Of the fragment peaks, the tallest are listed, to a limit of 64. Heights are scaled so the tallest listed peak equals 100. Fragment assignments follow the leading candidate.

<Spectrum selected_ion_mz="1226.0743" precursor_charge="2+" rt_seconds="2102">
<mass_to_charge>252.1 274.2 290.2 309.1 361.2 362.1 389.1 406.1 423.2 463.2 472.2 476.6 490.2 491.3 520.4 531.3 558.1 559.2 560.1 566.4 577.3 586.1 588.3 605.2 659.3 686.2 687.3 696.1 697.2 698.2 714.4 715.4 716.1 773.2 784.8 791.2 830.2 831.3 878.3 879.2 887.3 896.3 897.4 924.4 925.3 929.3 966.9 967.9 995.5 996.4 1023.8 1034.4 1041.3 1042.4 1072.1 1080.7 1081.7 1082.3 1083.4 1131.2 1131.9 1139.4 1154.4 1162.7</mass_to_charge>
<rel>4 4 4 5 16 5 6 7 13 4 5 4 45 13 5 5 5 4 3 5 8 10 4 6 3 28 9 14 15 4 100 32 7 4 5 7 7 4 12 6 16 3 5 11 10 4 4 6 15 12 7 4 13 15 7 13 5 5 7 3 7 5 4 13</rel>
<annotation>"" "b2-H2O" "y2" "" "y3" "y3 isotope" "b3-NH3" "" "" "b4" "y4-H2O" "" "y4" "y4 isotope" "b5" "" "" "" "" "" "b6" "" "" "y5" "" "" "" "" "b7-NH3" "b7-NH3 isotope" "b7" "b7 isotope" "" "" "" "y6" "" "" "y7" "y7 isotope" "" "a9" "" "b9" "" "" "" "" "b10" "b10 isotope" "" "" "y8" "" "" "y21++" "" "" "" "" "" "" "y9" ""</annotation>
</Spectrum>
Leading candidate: KYNGGGHPLASGASIYSWDEADR
How sure: 0.99
Theoretical neutral mass: 2450.1251 Da; Share of listed intensity explained: 57%; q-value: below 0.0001

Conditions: Organism(s): Bacillus subtilis subsp. subtilis NCIB 3610 = ATCC 6051 = DSM 10. The sample: strain: NCIB 3610; material: pellicle biofilm cells; time: 32 h. The peptides come from proteins digested with trypsin. Fragmentation = HCD. Fragment m/z values are accurate only to about 0.5.